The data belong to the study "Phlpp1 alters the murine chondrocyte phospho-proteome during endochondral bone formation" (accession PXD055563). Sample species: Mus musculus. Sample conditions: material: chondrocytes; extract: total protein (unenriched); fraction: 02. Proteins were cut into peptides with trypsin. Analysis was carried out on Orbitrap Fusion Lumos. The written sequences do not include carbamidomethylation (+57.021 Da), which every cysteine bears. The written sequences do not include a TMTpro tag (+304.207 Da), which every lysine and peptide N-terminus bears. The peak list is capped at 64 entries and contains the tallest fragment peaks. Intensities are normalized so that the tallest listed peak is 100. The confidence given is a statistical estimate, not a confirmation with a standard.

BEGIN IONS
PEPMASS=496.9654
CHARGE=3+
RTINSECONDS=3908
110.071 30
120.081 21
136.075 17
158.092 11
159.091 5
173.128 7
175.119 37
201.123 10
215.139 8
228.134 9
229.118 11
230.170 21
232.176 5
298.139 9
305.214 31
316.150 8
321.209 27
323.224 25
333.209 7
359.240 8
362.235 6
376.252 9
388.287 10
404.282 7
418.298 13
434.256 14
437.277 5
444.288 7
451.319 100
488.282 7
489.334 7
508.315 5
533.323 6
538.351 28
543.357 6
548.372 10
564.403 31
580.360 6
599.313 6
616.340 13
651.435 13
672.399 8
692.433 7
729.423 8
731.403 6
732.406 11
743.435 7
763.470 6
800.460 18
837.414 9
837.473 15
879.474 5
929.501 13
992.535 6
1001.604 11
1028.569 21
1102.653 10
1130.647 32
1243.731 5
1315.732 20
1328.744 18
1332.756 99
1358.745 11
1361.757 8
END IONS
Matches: {"RVEALQELAR": "near certain"}
Modified residues: only the fixed ones
Matched intensity: 27%
Bonds covered: 9 of 9
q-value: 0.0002
Protein: tRNA (carboxymethyluridine(34)-5-O)-methyltransferase ALKBH8 (Alkbh8, Q80Y20)
Location: 482-491
Precursor neutral mass: 1487.874 Da
Residues the ladder does not order: none
Peak identities: 175.119 y1 | 1130.647 b7 | 305.214 tag ion | 1028.569 y9 | 800.460 y7 | 929.501 y8 | 616.340 y5 | 1001.604 b6 | 158.092 y1-NH3 | 1102.653 a7 | 729.423 y6 | 359.240 y3 | 672.399 b3-NH3 | 743.435 b4-NH3 | 488.282 y4 | 543.357 b2-NH3 | 599.313 y5-NH3 | 437.277 b5++ | 1243.731 b8